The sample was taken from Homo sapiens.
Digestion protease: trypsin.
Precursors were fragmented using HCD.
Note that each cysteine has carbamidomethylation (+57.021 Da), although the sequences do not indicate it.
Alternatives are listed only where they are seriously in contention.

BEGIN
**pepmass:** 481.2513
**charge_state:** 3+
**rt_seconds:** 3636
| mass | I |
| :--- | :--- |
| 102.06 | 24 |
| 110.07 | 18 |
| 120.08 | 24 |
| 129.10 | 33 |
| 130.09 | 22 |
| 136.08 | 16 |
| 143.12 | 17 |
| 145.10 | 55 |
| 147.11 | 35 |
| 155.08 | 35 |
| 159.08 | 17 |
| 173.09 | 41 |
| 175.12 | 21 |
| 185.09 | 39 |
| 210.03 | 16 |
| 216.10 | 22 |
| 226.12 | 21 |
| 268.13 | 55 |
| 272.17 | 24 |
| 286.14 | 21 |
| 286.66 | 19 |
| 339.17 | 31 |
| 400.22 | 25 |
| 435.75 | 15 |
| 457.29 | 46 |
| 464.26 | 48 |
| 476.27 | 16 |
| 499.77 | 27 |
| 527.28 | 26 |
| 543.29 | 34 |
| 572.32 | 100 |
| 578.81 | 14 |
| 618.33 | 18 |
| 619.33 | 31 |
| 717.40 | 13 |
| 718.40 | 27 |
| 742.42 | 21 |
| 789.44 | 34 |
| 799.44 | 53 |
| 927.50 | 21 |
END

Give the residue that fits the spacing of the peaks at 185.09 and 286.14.
Taking the difference yields 101.05, in agreement with threonine (T), residue mass 101.05.

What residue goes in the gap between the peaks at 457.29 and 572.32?
Between the peaks lies a gap of 115.03, matching aspartate (D), for which the residue mass is 115.03.

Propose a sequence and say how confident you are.
[Acetyl]-AATASAGAGGIDGKPR
Confidence: 99%
Also possible: nothing close

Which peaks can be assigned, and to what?
internal AT-CO 145.10, internal AT-H2O 155.08, internal AS 159.08, internal AT 173.09, y1 175.12, b2 185.09, internal SAG 216.10, b3-H2O 268.13, y2 272.17, b3 286.14, y5++ 286.66, b4-H2O 339.17, y8++ 400.22, y9++ 435.75, y4 457.29, y10++ 464.26, y11++ 499.77, y12++ 543.29, y5 572.32, y13++ 578.81, y7 742.42, y8 799.44, y10 927.50

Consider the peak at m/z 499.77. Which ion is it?
The peak at m/z 499.77 belongs to y11++, i.e. the last 11 residues (AGAGGIDGKPR), charge 2+.

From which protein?
Mitochondrial 2-oxoglutarate/malate carrier protein (SLC25A11, Q02978), residues 2 to 17.

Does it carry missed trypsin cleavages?
Zero.